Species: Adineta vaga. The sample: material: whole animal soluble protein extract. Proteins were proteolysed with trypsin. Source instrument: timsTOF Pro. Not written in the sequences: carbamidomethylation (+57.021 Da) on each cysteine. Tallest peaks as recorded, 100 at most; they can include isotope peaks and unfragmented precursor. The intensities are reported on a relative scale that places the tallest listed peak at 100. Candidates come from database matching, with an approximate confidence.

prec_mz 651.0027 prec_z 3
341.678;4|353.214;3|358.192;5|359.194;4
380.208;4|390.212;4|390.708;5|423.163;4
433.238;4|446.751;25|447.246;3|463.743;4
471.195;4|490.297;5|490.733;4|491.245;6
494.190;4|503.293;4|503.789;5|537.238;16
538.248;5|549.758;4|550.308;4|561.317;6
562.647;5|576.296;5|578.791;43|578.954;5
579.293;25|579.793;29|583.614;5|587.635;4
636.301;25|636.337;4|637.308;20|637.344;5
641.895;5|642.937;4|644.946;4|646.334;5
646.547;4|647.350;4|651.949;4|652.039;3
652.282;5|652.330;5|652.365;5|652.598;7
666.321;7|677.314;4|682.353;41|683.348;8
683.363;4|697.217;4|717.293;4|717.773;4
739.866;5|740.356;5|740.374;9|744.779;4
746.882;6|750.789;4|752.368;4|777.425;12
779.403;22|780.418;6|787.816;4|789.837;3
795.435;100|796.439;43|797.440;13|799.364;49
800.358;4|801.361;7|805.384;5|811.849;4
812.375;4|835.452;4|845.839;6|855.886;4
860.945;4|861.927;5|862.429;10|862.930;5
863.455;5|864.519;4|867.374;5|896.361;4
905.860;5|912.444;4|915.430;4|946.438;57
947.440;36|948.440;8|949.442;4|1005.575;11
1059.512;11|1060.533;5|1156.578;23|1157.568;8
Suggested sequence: KHTSDLLPIFYVCQ[Deamidated]TK
Reliability: uncertain, 45%
Lower-ranked matches: KHTSDILPIFYVCQ[Deamidated]TK (uncertain, 45%)
Precursor neutral mass: 1949.986 Da
Peak assignments under the best match:
537.238  y4
636.301  y5
799.364  y6
946.438  y7
1059.512  y8
1156.578  y9
578.791  y9(2+)
682.353  b6
341.678  b6(2+)
795.435  b7
446.751  b8(2+)
1005.575  b9
503.293  b9(2+)
359.194  y3-18
683.348  y11-17(2+)
740.374  y12-18(2+)
777.425  b7-18
779.403  b13-17(2+)
579.293  y9(2+) M+1
579.793  y9(2+) M+2
637.308  y5 M+1
796.439  b7 M+1
797.440  b7 M+2
947.440  y7 M+1
948.440  y7 M+2
949.442  y7 M+3